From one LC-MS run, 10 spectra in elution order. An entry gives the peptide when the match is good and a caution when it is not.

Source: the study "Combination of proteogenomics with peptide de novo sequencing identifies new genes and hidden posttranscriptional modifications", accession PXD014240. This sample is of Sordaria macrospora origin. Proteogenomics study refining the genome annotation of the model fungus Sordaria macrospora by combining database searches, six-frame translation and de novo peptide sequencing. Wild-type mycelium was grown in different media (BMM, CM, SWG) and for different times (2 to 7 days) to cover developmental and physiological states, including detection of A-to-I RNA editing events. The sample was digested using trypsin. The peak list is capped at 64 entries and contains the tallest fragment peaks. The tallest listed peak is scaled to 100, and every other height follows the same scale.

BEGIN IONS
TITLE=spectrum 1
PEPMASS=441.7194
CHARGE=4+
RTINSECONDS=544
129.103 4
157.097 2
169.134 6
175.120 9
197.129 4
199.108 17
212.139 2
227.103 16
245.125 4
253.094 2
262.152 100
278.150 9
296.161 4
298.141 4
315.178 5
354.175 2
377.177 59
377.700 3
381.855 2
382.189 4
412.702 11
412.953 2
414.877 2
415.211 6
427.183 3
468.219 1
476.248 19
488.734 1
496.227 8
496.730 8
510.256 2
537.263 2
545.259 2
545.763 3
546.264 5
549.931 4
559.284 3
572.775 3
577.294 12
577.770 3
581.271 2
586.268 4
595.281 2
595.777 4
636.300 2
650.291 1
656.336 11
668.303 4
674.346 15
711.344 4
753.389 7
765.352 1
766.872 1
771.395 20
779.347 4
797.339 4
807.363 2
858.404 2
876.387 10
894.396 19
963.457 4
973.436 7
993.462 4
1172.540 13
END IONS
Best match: VPEAEKDHSPPTVN[+0.9840]SR
P(correct): 0.99
Other contenders: none
Taxon: Sordaria macrospora
Order not fixed by the main ion series: V1-P2, E3-S9
Labelled peaks: a2 169.134, y1 175.120, b2 197.129, int PT 199.108, int PE 227.103, y2-NH3 245.125, int DH 253.094, y2 262.152, int PPT-H2O 278.150, int PPT 296.161, int PEA 298.141, y3 377.177, int PEAE 427.183, int KDHS 468.219, y4 476.248, int PPTVN[+0.9840] 510.256, b10++ 545.763, y5-H2O 559.284, y5 577.294, b12-NH3++ 636.300, y6-H2O 656.336, y6 674.346, y13-NH3++ 711.344, y7-H2O 753.389, y7 771.395, b9 993.462

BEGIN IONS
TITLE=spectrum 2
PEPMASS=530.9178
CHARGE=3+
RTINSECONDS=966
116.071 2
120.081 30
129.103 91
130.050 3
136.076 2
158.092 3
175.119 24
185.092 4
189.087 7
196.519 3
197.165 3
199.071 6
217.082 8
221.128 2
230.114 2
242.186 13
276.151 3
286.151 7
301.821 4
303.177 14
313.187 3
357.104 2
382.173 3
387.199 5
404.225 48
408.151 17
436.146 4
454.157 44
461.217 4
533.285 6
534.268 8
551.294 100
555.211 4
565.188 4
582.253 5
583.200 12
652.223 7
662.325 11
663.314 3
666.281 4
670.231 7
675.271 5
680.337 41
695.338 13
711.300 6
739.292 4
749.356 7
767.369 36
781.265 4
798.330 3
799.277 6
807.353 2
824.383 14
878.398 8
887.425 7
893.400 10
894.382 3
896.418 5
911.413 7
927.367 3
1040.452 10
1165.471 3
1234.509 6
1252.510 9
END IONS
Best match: LKPSN[-17.0265]GDESEFTQR
P(correct): 0.60
Other contenders: KLPSN[-17.0265]GDESEFTQR (prob. 0.10)
Two adjacent residues could be the other way round.
Labelled peaks (best match): immonium F 120.081, y1-NH3 158.092, y1 175.119, int PS 185.092, int ES-CO 189.087, int ES-H2O 199.071, int ES 217.082, int TQ 230.114, b2 242.186, y4++ 276.151, y2-NH3 286.151, y2 303.177, int KPS 313.187, int SN[-17.0265]GD 357.104, y3-NH3 387.199, y3 404.225, int PSN[-17.0265]GD 454.157, y4-H2O 533.285, y4-NH3 534.268, y4 551.294, int PSN[-17.0265]GDE 583.200, y5-H2O 662.325, y5-NH3 663.314, y12-H2O++ 666.281, y5 680.337, b7 695.338, y6-H2O 749.356, y6 767.369, b8-NH3 807.353, b8 824.383, y7-H2O 878.398, b9-H2O 893.400, b9-NH3 894.382, y7 896.418, b9 911.413, b10 1040.452, y10 1165.471, y11-H2O 1234.509, y11 1252.510

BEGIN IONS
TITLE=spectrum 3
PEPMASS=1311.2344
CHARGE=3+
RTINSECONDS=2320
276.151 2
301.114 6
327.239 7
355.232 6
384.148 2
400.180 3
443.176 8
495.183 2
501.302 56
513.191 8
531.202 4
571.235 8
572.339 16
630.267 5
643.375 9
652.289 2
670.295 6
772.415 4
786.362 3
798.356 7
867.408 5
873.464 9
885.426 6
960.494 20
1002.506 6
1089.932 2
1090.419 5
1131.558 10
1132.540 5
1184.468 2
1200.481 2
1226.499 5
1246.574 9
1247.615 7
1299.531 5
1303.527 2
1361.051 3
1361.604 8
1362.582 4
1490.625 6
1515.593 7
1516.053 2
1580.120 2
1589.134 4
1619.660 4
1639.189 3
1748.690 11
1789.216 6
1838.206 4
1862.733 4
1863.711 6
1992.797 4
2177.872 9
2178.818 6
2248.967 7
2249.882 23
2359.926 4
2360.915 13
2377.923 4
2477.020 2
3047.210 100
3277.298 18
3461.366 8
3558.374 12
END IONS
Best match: AAIVN[+0.9840]GQTEPTEDQVQAGEEDEEEDDEETEAAPKEK
P(correct): 0.90
Other contenders: AAIVNGQ[+0.9840]TEPTEDQVQAGEEDEEEDDEETEAAPKEK (prob. 0.05)
The site of the modification is ambiguous.
Taxon: Sordaria macrospora
Order not fixed by the main ion series: A1-V4, N5-Q7, T8-E9, P10-Q14, G18-E19, E20-E22, P33-K34, E35-K36
Labelled peaks (best match): y2 276.151, int N[+0.9840]GQ 301.114, a4 327.239, b4 355.232, int VN[+0.9840]GQ 400.180, int PTED 443.176, y4 501.302, int PTEDQ 571.235, y5 572.339, y6 643.375, y7 772.415, b9-H2O 867.408, y8 873.464, b9 885.426, y9 1002.506, y19++ 1089.932, y10 1131.558, y11 1246.574, y12 1361.604, y13 1490.625, y27-NH3++ 1515.593, y28-NH3++ 1580.120, y14 1619.660, y29++ 1639.189, y32++ 1789.216, y17 1992.797, y20 2249.882, y21-H2O 2359.926, y21-NH3 2360.915, y21 2377.923, y22 2477.020, y27 3047.210, y29 3277.298

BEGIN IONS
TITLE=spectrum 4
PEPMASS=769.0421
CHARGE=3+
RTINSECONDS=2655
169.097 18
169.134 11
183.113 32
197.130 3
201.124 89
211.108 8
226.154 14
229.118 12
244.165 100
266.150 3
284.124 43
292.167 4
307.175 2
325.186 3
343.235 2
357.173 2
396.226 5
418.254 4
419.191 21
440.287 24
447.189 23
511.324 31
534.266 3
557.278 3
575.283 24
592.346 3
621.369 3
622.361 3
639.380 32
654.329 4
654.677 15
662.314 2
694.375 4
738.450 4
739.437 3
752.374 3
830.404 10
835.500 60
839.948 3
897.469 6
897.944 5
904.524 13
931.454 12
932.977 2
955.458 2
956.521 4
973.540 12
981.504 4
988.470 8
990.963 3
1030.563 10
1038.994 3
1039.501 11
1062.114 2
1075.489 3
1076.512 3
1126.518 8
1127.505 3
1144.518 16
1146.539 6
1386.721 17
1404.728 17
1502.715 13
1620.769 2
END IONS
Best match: EVPADYKPSATGSS[+79.9663]PVQAPVPK
P(correct): 0.90
Other contenders: EVPADYKPSATGS[+79.9663]SPVQAPVPK (prob. 0.10)
The site of the modification is ambiguous.
Taxon: Sordaria macrospora
Order not fixed by the main ion series: E1-V2, P3-K7, P8-T11, G12-S14, P21-K22
Labelled peaks (best match): int PA 169.097, int VP-CO 169.134, int VP 197.130, a2 201.124, b2-H2O 211.108, y2-H2O 226.154, b2 229.118, y2 244.165, int PAD 284.124, int YK 292.167, int PVQ 325.186, y3 343.235, int PSAT 357.173, int PVQA 396.226, y8++ 418.254, y4 440.287, int PADY 447.189, y5 511.324, int PADYK 575.283, int PVQAPV 592.346, y6-NH3 622.361, y6 639.380, y7 738.450, y8 835.500, y9-H3PO4 904.524, y20++ 1038.994, y11 1146.539, y15-H3PO4 1404.728, y15 1502.715

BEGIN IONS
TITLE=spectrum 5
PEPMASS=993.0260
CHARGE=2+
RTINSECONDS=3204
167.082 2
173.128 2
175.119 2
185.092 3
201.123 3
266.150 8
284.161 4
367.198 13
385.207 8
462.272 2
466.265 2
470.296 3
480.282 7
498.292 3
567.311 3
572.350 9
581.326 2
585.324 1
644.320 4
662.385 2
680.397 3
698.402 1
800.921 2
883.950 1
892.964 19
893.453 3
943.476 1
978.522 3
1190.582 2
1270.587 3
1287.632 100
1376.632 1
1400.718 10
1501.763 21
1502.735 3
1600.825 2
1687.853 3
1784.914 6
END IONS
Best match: VTPSVTIPDD[-18.0106]KYDALVNR
P(correct): 0.45
Other contenders: VTPSVTIPD[-18.0106]DKYDALVNR (prob. 0.35); VTPSVTIPDDKYD[-18.0106]ALVNR (prob. 0.05)
The site of the modification is ambiguous.
Taxon: Sordaria macrospora
Labelled peaks (best match): int PS-H2O 167.082, a2 173.128, y1 175.119, int PS 185.092, b2 201.123, int PSV-H2O 266.150, int PSV 284.161, b4-H2O 367.198, b4 385.207, b5-H2O 466.265, int PSVTI 498.292, b6-H2O 567.311, y5 572.350, b6 585.324, y11++ 644.320, b7-H2O 680.397, b7 698.402, y14++ 800.921, y16-H2O++ 883.950, y16++ 892.964, y17++ 943.476, y10 1190.582, y11 1287.632, y12 1400.718, y13 1501.763, y14 1600.825, y15 1687.853, y16 1784.914

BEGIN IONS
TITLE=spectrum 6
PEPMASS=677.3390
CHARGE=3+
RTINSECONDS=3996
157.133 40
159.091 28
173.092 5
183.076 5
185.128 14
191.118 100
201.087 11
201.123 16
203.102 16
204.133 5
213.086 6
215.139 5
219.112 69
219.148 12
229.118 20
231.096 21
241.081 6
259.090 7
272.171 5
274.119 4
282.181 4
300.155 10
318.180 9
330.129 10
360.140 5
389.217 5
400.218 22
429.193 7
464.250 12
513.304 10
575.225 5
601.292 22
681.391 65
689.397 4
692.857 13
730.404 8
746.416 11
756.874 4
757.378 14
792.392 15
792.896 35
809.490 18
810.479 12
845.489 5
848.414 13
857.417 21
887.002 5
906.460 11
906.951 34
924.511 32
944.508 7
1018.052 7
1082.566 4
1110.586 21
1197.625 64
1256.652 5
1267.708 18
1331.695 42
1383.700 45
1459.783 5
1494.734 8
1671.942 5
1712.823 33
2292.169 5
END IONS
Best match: AFVEAEWSWDKPALVN[-17.0265]GK
P(correct): 0.75
Other contenders: none
Labelled peaks: int AL-CO 157.133, immonium W 159.091, int EA-CO 173.092, int EA-H2O 183.076, int AL 185.128, a2 191.118, int EA 201.087, int VE-CO 201.123, y2 204.133, b2 219.112, int VE 229.118, int WS 274.119, int PAL 282.181, int VEA 300.155, b3 318.180, int EAE 330.129, y4 400.218, int VEAE 429.193, y5 513.304, int WSWD 575.225, y7 681.391, y13++ 756.874, y14++ 792.392, y8 809.490, y16++ 906.460, y9 924.511, y10 1110.586, y11 1197.625, y12 1383.700, y13-H2O 1494.734, y15 1712.823

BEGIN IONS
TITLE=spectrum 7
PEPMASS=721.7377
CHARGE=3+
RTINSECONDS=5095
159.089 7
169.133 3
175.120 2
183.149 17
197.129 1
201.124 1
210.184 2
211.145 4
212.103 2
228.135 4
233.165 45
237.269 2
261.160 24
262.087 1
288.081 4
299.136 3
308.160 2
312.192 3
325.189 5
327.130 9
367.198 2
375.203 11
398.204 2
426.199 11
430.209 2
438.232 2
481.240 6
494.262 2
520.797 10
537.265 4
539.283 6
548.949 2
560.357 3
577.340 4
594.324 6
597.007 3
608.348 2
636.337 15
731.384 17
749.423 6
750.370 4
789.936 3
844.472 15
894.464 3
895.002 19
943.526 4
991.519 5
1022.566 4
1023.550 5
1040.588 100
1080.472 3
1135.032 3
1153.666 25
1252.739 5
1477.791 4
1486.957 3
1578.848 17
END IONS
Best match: FLNPITD[-18.0106]GAVLPVLHLNGYK
P(correct): 0.80
Other contenders: FLNPIT[-18.0106]DGAVLPVLHLNGYK (prob. 0.05)
The site of the modification is ambiguous.
Taxon: Sordaria macrospora
Labelled peaks (best match): int PV-CO 169.133, int PI-CO 183.149, int PV 197.129, int PI 211.145, int NP 212.103, int LN 228.135, a2 233.165, b2 261.160, int PIT 312.192, int LNP 325.189, int TD[-18.0106]GA 327.130, y3 367.198, b3 375.203, y4 481.240, y9++ 520.797, int PITD[-18.0106]GA 537.265, int PVLHL 560.357, y10++ 577.340, y5 594.324, y17+++ 597.007, y6 731.384, y15++ 789.936, y7 844.472, y17++ 895.002, y9 1040.588, y10 1153.666, y11 1252.739, y15 1578.848

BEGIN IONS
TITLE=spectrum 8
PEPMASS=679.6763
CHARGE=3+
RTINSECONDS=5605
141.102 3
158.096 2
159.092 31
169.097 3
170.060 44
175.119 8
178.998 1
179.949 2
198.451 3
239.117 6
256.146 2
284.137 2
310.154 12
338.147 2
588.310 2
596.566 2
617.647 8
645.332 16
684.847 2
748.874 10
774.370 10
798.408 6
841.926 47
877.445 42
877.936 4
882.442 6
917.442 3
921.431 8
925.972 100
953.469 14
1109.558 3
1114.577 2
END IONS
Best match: not identified

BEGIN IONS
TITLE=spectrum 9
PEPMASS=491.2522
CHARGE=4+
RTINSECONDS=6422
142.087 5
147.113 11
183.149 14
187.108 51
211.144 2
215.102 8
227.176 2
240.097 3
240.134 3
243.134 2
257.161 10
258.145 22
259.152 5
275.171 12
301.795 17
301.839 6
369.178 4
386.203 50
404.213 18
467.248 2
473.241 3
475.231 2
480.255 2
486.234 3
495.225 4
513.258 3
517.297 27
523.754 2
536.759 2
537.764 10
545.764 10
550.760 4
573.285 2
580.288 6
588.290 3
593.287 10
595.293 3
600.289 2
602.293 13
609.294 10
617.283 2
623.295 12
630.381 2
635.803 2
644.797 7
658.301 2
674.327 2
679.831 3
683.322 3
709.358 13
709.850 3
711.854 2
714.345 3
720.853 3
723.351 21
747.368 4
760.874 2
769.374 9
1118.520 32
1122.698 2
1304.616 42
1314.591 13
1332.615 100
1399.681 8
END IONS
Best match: DVPLPPFGQLTEIIEQK + a calcium ion in place of two protons (+37.947 Da) (site open)
P(correct): 0.90
Other contenders: none
Taxon: Sordaria macrospora
Labelled peaks: y1 147.113, int PL-CO 183.149, a2 187.108, int PL 211.144, b2 215.102, int II 227.176, int IE 243.134, y2-H2O 257.161, y2-NH3 258.145, y4++ 259.152, y2 275.171, y3-H2O 386.203, y3 404.213, y4 517.297, y5 630.381, y12-H2O++ 711.854, y12++ 720.853, y13-NH3++ 760.874, y13++ 769.374, a12 1304.616, b12-H2O 1314.591, b12 1332.615

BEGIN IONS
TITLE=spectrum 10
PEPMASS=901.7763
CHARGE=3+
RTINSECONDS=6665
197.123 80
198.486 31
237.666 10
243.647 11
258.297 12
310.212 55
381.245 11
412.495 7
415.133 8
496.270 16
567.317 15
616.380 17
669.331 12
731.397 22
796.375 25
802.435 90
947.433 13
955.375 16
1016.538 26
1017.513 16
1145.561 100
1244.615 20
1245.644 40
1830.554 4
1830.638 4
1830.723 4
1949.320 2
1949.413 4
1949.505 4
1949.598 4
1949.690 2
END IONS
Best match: [+26.0157]-VALADAGDGISDSNFVEDVADNTILR
P(correct): 0.40
Other contenders: none
Labelled peaks: b2 197.123, b3 310.212, b4 381.245, b5 496.270, b6 567.317, y5 616.380, y6 731.397, b9 796.375, y7 802.435, y9 1016.538, y10 1145.561, y11 1244.615